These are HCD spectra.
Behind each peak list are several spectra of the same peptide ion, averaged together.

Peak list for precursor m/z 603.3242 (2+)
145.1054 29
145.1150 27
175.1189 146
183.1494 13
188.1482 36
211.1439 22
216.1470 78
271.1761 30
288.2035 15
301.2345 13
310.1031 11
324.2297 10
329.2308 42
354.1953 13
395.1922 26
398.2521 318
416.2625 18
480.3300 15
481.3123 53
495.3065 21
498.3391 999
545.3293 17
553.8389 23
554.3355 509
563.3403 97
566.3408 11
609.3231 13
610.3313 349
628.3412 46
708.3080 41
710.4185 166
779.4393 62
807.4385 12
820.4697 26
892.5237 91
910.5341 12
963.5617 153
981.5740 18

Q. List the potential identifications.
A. (itraq4)-ALS(ph)PDPLLR
Match probability: 0.99

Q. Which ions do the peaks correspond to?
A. y1 +R (175.1189), y2 +L (288.2035), y4 +PL (498.3391), y6 +PD (710.4185), b1 +(itraq4)-A (216.1470), b2 +L (329.2308), b5 +S(ph)PD (708.3080), y2-NH3 (271.1761), y4-H2O (480.3300), y4-NH3 (481.3123), y7-H3PO4 (779.4393), y8-H3PO4 (892.5237), b3-H3PO4 (398.2521), b4-H3PO4 (495.3065), b5-H3PO4 (610.3313), b7-H3PO4 (820.4697), a2 (301.2345), parent-H3PO4++ (554.3355), int. PL-CO (183.1494), int. PL (211.1439), int. PLL (324.2297)